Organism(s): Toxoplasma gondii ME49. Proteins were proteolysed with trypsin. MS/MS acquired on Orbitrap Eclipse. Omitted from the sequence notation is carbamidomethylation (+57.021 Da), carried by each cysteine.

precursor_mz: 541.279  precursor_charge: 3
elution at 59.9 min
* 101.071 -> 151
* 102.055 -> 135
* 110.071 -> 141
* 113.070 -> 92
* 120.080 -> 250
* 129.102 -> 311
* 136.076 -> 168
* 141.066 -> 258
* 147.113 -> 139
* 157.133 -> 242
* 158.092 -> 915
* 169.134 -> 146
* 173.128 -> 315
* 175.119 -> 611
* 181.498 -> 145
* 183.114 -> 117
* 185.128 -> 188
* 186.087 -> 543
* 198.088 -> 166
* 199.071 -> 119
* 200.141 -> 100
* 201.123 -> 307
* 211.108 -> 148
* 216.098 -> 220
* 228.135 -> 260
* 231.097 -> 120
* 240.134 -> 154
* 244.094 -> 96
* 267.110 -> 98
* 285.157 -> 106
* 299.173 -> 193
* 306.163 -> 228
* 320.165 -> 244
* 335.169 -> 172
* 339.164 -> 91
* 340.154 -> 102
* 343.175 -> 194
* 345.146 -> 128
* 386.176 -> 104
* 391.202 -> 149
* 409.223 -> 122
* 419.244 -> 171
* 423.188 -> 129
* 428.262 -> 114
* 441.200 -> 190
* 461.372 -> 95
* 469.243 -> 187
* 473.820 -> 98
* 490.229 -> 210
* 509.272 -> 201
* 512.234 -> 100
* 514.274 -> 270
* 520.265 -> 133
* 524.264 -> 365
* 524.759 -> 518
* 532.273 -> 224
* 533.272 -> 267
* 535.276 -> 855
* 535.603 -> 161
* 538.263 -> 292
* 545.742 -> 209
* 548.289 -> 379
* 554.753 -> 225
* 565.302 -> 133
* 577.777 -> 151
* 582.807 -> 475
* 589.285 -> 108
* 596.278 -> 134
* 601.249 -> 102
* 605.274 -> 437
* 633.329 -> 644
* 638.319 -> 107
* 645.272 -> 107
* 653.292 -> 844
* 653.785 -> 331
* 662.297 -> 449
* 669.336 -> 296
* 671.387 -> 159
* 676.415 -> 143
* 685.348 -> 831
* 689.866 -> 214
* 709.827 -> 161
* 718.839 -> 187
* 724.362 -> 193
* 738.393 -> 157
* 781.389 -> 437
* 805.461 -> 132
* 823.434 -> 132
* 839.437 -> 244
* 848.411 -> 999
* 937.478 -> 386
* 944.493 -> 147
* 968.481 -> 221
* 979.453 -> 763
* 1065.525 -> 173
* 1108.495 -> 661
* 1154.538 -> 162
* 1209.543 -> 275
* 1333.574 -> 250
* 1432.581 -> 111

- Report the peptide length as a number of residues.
  A total of 14 residues.

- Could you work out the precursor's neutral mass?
  A neutral mass of 1620.815 Da follows from (m/z − 1.00728) × 3.

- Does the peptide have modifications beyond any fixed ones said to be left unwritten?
  No, none to report.

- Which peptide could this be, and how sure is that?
  QDLTVQGVKDEFSR (prob. 0.99)

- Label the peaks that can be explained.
    175.119 y1
  409.223 y3
  538.263 y4
  653.292 y5
  781.389 y6
  391.202 y6(2+)
  937.478 y8
  469.243 y8(2+)
  1065.525 y9
  533.272 y9(2+)
  582.807 y10(2+)
  633.329 y11(2+)
  689.866 y12(2+)
  244.094 b2
  685.348 b6
  724.362 b13(2+)
  158.092 y1-NH3
  524.264 y9-H2O(2+)
  524.759 y9-NH3(2+)
  738.393 y13-H2O(2+)
  339.164 b3-H2O
  340.154 b3-NH3
  441.200 b4-NH3
  823.434 b8-H2O
  101.071 a1
  216.098 a2
  535.276 precursor-H2O(3+)
  535.603 precursor-NH3(3+)
  285.157 int(VQG)
  102.055 immonium E
  120.080 immonium F

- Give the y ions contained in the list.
  y1, y3, y4, y5, y6, y8, y9, y10, y11 and y12.

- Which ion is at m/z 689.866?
  m/z 689.866 corresponds to y12(2+), i.e. the last 12 residues (LTVQGVKDEFSR), charge 2+.

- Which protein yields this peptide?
  SAC3/GANP family protein (TGME49_259990, A0A125YQJ8), residues 771 to 784.